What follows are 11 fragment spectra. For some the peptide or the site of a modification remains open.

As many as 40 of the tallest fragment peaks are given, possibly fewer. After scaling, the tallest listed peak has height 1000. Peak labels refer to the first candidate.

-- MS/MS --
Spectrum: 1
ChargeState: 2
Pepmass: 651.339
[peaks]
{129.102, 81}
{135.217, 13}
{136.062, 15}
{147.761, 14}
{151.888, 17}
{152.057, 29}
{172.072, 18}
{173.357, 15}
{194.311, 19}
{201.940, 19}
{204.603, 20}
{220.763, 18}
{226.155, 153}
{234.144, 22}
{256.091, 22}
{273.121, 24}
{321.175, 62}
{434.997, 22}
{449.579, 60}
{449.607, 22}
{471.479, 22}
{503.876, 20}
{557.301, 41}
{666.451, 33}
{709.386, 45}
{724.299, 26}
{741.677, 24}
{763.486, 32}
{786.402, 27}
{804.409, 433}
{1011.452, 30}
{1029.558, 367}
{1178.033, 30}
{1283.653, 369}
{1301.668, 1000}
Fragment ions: y2 +SK 234.14 | y3 +S 321.18 | y8 804.41 | y10 +PK 1029.56 | b2 +NG 172.07 | b3 +T 273.12 | y1-H2O 129.10 | y8-H2O 786.40 | b3-NH3 256.09 | prec 1301.67
Candidates:
1. NGTPKPDASISSK (prob. 90%)

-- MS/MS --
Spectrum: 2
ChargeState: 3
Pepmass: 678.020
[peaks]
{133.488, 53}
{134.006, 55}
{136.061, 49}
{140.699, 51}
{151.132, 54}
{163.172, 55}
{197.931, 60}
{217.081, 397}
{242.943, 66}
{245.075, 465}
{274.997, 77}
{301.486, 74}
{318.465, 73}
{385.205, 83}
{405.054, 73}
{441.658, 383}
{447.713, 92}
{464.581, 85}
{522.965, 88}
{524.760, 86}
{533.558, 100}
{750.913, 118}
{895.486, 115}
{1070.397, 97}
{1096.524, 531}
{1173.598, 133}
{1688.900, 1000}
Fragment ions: y11 1173.60 | y14 2+ +LTI 750.91 | y16 +ST 1688.90 | b2 +DE 245.08 | a2 217.08
Candidates:
1. DEVSTLTIVTDKPAQGTEK (prob. 60%)
2. other (prob. 40%)

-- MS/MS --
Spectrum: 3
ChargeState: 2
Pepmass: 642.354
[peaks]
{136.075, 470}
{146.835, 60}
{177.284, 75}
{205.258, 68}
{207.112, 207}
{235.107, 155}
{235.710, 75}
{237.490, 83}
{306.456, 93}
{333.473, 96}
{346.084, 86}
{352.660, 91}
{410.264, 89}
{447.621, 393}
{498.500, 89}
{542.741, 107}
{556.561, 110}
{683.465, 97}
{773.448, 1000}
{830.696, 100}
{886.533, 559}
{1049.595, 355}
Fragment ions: y7 773.45 | y8 +L 886.53 | y9 +Y 1049.60 | b2 +AY 235.11 | a2 207.11 | imm. Y 136.08
Candidates:
1. AYYLSALDLVR (prob. 90%)

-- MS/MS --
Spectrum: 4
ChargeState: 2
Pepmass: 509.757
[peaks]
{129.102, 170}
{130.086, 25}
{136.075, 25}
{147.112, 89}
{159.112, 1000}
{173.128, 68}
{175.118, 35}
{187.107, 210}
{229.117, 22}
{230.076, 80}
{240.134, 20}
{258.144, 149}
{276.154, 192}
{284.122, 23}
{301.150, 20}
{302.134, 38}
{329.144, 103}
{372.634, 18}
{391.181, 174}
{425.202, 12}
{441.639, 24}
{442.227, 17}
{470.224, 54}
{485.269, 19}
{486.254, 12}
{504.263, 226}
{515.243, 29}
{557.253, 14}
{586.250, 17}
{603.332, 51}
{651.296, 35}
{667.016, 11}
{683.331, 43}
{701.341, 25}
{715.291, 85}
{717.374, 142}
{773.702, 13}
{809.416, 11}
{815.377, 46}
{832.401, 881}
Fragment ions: y1 +K 147.11 | y2 +E 276.15 | y3 +D 391.18 | y4 +L 504.26 | y5 +V 603.33 | y6 +N 717.37 | y7 +D 832.40 | b2 +SV 187.11 | b3 +D 302.13 | b5 +NV 515.24 | y1-H2O 129.10 | y1-NH3 130.09 | y2-H2O 258.14 | y4-H2O 486.25 | y7-NH3 815.38 | b3-H2O 284.12 | a2 159.11 | internal LD 229.12 | internal DN 230.08 | internal VDN 329.14 | internal DNVL 442.23
Candidates:
1. SVDNVLDEK (prob. 99%)

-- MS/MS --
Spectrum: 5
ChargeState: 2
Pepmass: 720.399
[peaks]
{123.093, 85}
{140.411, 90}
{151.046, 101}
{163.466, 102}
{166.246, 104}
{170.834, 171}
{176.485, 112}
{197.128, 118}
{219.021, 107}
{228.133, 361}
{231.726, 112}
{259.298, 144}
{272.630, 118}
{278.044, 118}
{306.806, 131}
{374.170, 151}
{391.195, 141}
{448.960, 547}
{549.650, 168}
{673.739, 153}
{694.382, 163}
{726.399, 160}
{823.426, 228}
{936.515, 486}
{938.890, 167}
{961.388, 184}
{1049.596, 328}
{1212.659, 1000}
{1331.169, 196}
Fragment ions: y6 694.38 | y7 +E 823.43 | y8 +I 936.52 | y9 +L 1049.60 | y10 +Y 1212.66 | b2 +VQ 228.13 | b3 +Y 391.20 | b3-NH3 374.17
Candidates:
1. VQYLIESLFATR (prob. 90%)

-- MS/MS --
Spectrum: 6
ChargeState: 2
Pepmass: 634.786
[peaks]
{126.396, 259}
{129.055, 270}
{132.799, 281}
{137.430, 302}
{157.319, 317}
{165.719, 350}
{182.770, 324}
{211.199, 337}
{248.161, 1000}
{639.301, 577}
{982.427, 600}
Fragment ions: y2 +TK 248.16 | y5 +FED 639.30 | y8 +DDI 982.43
Candidates:
1. ASQDDIFEDTK (prob. 90%)

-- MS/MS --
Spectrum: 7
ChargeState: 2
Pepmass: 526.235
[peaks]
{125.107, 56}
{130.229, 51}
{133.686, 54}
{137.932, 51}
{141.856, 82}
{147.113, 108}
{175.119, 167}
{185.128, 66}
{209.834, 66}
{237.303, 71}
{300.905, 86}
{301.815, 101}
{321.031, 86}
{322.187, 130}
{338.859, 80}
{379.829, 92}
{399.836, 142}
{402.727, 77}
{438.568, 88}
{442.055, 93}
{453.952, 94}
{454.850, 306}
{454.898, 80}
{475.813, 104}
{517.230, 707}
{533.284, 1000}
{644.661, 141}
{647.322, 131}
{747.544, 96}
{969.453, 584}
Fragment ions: y1 +R 175.12 | y2 +F 322.19 | y4 +PN 533.28 | y5 +N 647.32 | prec-H2O 2+ 517.23
Candidates:
1. QEM(+15.99)NPNFR (prob. 99%)
Source protein: DNA-directed RNA polymerase subunit beta'' (rpoC2, P56764) | Residues: 113-120

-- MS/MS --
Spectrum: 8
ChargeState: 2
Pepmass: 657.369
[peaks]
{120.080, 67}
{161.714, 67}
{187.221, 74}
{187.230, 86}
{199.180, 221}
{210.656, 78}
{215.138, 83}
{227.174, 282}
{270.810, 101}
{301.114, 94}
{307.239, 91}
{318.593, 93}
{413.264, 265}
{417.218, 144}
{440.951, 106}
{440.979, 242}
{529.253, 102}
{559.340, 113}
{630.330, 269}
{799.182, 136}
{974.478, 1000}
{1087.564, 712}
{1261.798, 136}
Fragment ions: y4 417.22 | y6 +NV 630.33 | y9 +GTW 974.48 | y10 +I 1087.56 | b2 +IL 227.17 | a2 199.18
Candidates:
1. ILIGTWNVGQGR (prob. 90%)

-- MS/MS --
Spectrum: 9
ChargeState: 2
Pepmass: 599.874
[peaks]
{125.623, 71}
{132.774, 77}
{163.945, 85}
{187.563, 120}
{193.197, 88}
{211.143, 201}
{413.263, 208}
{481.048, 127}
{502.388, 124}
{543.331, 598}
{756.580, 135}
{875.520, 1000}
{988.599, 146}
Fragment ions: y9 875.52 | y10 +I 988.60 | y11 2+ +P 543.33 | b2 +IP 211.14
Candidates:
1. IPISSIIGSLAK (prob. 90%)
Source protein: Maturase K (matK, P56784) | Residues: 365-376

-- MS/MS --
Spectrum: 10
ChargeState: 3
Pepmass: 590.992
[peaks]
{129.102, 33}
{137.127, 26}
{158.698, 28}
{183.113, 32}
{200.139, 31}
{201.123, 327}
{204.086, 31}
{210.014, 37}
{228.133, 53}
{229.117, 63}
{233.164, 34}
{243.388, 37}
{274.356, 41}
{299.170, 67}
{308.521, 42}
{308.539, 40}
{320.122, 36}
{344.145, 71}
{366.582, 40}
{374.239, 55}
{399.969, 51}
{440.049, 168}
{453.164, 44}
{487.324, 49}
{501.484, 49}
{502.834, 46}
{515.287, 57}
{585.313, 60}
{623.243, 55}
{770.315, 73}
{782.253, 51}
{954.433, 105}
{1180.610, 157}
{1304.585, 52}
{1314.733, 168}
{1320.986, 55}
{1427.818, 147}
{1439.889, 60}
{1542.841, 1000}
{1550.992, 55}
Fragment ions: y3 +NLK 374.24 | y4 +I 487.32 | y11 1314.73 | y12 +L 1427.82 | y13 +D 1542.84 | b2 +DL 229.12 | b3 +D 344.15 | y1-H2O 129.10 | a2 201.12 | prec-NH3 3+ 585.31 | internal NL-CO 200.14 | internal NL 228.13
Candidates:
1. DLDLDKDKNNLINLK (prob. 90%)

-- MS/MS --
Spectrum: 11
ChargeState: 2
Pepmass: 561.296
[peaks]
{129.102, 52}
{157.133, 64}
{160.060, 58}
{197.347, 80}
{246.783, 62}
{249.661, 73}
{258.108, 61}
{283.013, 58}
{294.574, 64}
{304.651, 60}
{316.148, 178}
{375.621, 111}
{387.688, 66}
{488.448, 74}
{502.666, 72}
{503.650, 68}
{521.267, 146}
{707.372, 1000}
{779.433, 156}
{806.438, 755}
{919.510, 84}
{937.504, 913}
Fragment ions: y4 521.27 | y6 +SV 707.37 | y7 +V 806.44 | y8 +I 919.51 | b3 +SDI 316.15 | y1-H2O 129.10
Candidates:
1. SDIVSVSWTK (prob. 90%)
Source protein: FACT complex subunit SSRP1 (SSRP1, Q05153) | Residues: 46-55

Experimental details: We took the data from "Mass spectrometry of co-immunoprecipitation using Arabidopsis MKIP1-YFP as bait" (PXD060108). Source species: Arabidopsis thaliana. Cleaved with trypsin. Spectra were acquired on Q Exactive. These are deconvoluted peaks, so an ion of higher charge, the precursor included, can appear at its 1+ m/z.